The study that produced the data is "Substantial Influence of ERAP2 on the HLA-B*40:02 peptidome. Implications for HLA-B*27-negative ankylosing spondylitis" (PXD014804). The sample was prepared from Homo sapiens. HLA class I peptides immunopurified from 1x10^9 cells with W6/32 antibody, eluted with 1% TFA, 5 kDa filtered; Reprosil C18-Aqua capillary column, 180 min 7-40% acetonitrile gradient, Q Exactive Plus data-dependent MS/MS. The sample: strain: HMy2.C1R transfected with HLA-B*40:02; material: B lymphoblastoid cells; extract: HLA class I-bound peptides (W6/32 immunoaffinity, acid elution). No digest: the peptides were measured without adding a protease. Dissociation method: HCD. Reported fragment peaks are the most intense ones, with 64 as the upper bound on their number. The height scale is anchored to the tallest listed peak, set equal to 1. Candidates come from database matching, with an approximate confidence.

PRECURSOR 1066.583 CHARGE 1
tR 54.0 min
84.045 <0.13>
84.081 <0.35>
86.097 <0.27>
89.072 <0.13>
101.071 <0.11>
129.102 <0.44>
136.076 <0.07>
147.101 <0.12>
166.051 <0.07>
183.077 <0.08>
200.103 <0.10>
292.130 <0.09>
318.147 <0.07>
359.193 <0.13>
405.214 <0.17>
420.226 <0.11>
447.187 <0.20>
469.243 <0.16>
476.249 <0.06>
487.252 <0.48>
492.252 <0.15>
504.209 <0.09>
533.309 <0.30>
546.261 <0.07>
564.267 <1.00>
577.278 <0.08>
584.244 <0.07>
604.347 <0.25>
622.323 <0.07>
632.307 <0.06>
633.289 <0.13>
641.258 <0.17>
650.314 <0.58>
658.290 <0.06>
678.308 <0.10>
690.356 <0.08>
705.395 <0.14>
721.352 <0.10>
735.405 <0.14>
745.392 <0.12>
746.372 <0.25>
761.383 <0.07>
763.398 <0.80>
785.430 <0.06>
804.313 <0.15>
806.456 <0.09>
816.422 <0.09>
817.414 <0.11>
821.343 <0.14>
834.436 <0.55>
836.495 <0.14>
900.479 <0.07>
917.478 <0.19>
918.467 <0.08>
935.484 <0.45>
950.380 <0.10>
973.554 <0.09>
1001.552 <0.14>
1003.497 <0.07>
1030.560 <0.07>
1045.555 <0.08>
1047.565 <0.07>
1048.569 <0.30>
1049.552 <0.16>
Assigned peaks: 763.398 is b6 | 650.314 is b5 | 834.436 is b7 | 487.252 is b4 | 935.484 is b8 | 84.081 is Imm-K-NH3 | 1048.569 is precursor-H2O | 533.309 is int(KQYI) | 86.097 is Imm-L/I | 746.372 is b6-NH3 | 917.478 is b8-H2O | 405.214 is int(QYI) | 469.243 is b4-H2O | 1049.552 is precursor-NH3 | 836.495 is y7 | 735.405 is a6 | 359.193 is b3 | 633.289 is b5-NH3 | 84.045 is Imm-E-H2O | 745.392 is b6-H2O | 817.414 is b7-NH3 | 420.226 is int(KQY) | 101.071 is Imm-Q | 816.422 is b7-H2O | 292.130 is int(QY) | 622.323 is a5 | 136.076 is Imm-Y | 632.307 is b5-H2O | 476.249 is int(QYIA)
ID: TEKQYIATI 99%
Modified residues: none
Theoretical neutral mass: 1065.5706 Da
Explained intensity: 58%
Cleavages seen: 7 of 8
From protein: Nuclear pore complex protein Nup205 (NUP205, Q92621)
Position in protein: 302-310
Stretches of unproven order: T1-E2
Probably mixed in: LEM[Oxidation]NPGYEV, charge 1, m/z 1067.47; its peaks: 504.209 is b4 | 564.267 is y5 | 658.290 is b6 | 678.308 is y6